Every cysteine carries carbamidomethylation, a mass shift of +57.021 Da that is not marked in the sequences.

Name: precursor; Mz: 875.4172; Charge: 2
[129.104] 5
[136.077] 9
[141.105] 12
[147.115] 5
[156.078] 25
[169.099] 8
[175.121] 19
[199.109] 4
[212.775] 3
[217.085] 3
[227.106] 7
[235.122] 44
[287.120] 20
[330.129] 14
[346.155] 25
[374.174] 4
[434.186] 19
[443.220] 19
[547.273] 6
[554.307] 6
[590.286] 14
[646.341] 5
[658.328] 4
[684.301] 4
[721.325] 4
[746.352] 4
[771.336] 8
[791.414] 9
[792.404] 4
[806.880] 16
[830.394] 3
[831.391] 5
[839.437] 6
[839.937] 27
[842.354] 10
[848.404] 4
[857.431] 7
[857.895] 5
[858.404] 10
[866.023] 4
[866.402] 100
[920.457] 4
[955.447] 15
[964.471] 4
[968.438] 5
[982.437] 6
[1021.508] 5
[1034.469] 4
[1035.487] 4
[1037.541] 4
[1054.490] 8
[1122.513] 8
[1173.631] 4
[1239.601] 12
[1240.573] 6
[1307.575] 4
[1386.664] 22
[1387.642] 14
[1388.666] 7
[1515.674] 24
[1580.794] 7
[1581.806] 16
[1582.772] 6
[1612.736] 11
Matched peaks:
175.121,y1 +R
842.354,y7
955.447,y8 +L
1054.490,y9 +V
1239.601,y11 +GQ
1386.664,y12 +F
1515.674,y13 +E
1612.736,y14 +P
806.880,y14^2+
235.122,b2 +HP
346.155,b3-H2O
866.402,precursor-H2O^2+
199.109,PE-CO internal
227.106,PE internal
374.174,PEF internal
658.328,PEFGQV internal
Proposed peptide: HPEFGQVLASCSFDR
Probability correct: 99%
Competing matches: none in contention
Modifications: only the fixed ones; Chemical formula: C76H112N22O24S; Backbone bonds with an ion: 8 of 14; Observed mass: 1748.820 Da; Order taken from the database: G5-Q6, A9-D14

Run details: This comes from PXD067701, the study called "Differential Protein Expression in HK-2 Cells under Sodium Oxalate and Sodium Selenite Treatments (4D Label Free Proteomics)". The sample comes from Homo sapiens. The sample: strain: HK-2; material: cells. The protein sample was treated with trypsin for digestion. The spectra come from Q Exactive, and fragmentation was by HCD.